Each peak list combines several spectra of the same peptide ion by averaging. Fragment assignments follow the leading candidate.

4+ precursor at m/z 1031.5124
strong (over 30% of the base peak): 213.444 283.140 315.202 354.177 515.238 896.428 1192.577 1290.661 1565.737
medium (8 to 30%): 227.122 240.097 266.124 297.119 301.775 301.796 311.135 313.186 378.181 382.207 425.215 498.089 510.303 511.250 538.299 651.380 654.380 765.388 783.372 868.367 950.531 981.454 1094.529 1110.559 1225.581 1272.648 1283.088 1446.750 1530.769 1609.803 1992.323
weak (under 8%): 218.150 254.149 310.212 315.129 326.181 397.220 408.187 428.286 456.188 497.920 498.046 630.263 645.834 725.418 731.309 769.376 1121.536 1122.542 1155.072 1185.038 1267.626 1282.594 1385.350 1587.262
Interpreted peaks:
218.150,y2
266.124,int. GHA
283.140,int. QPG
315.202,y3
428.286,y4
456.188,int. PGWD
654.380,y6
725.418,y7
783.372,y14(2+)
950.531,y9
1110.559,y10
1225.581,y11
1565.737,y14
1587.262,b29(2+)
Assignment: N(+0.98)LQSWKGGRGHAVSALEMPQAPLQPGWDC(+57.02)PQAPEIPAK
P(correct): 0.85
Runners-up: another sequence or form (prob. 0.15)
Modifications: deamidation on N1 and carbamidomethylation on C29 | Elemental formula: C182H280N52O54S2 | Theoretical neutral mass: 4122.0204 Da | Backbone bonds with an ion: 9 of 37 | Order not fixed by the main ion series: N1-Q24, P25-W27, P30-Q31, P33-E34, A37-K38

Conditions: In terms of species, the sample is from Escherichia coli. Note that fragmentation was by HCD.